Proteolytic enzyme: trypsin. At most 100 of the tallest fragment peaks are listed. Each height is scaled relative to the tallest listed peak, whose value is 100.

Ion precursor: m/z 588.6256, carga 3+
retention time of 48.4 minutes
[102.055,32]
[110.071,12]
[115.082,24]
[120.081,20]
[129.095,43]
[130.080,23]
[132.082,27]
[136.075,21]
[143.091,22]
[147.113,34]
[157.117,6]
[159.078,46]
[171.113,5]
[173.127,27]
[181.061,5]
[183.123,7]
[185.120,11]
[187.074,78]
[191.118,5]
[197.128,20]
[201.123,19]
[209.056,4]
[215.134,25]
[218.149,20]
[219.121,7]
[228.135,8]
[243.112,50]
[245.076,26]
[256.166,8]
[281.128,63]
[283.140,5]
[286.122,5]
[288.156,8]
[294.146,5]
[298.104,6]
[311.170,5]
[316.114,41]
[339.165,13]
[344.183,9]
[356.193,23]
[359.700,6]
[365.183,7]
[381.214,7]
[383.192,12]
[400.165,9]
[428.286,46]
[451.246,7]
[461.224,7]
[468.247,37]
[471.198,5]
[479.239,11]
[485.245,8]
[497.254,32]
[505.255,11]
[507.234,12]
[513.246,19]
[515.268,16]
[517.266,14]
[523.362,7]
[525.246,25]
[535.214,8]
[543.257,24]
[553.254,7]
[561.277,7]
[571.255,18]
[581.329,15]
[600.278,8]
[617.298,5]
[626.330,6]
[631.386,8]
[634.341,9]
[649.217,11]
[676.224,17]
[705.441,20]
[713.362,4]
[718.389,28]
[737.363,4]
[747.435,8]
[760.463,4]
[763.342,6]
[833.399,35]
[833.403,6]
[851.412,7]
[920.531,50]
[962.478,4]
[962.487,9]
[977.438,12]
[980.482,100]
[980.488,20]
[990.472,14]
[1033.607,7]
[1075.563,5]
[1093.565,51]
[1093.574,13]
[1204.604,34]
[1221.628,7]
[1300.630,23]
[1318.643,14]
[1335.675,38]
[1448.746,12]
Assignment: ADEINQIFDHISYAK - confident, 99%
Modifications: none | Theoretical neutral mass: 1762.8526 Da | Intensity explained: 41% | Residues whose order the peaks leave open: A1-D2, F8-D9
Peaks accounted for:
102.055 → imm(E)
110.071 → imm(H)
120.081 → imm(F)
136.075 → imm(Y)
147.113 → y_1
159.078 → a_2
187.074 → b_2
201.123 → y_2-NH3
218.149 → y_2
298.104 → b_3-H2O
316.114 → b_3
356.193 → internal-INQ
359.700 → y_6²⁺
381.214 → y_3
468.247 → y_4
513.246 → internal-IFDH
581.329 → y_5
718.389 → y_6
962.478 → y_8-H2O
980.482 → y_8
1075.563 → y_9-H2O
1093.565 → y_9
1204.604 → y_10-NH3
1221.628 → y_10
1318.643 → y_11-NH3
1335.675 → y_11
1448.746 → y_12